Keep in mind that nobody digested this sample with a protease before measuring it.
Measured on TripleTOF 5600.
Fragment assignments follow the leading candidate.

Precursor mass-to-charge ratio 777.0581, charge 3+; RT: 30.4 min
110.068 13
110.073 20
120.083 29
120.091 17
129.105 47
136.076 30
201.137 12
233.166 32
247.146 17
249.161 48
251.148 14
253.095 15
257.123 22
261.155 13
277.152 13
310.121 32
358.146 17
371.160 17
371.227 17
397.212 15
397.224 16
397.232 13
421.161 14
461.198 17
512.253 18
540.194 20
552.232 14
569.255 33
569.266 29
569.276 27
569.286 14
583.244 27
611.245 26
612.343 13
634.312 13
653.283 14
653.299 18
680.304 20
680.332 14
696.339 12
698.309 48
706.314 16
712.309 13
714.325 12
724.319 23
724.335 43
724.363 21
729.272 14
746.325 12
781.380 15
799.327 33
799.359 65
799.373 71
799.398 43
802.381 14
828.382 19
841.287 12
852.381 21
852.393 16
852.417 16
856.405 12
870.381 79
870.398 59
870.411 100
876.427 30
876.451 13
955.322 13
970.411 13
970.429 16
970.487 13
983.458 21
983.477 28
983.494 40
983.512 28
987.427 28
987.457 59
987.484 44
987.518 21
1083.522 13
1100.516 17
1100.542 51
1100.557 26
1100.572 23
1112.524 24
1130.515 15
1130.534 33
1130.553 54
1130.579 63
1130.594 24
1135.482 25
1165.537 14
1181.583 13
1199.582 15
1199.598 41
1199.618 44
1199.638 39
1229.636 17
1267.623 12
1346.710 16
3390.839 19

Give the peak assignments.
110.073 imm H, 120.083 imm F, 257.123 int. AGQ, 371.227 b3, 397.224 y3, 512.253 y4, 552.232 y5-NH3, 569.266 y5, 680.304 y6-H2O, 698.309 y6, 714.325 b6-NH3, 799.359 y7, 802.381 b7, 852.381 y8-H2O, 870.398 y8, 970.429 b9-NH3, 983.477 y9, 987.457 b9, 1083.522 b10-NH3, 1100.542 b10, 1112.524 y10-H2O, 1130.553 y10, 1181.583 b11-H2O, 1199.618 b11, 1229.636 y11

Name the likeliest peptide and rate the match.
LKEMDNAGQLVFLATEGDHLQ, 99%

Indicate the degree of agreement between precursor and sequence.
The theoretical m/z is 777.0546, which gives an error of +4.5 ppm.

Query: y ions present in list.
y3, y4, y5, y6, y7, y8, y9, y10 and y11.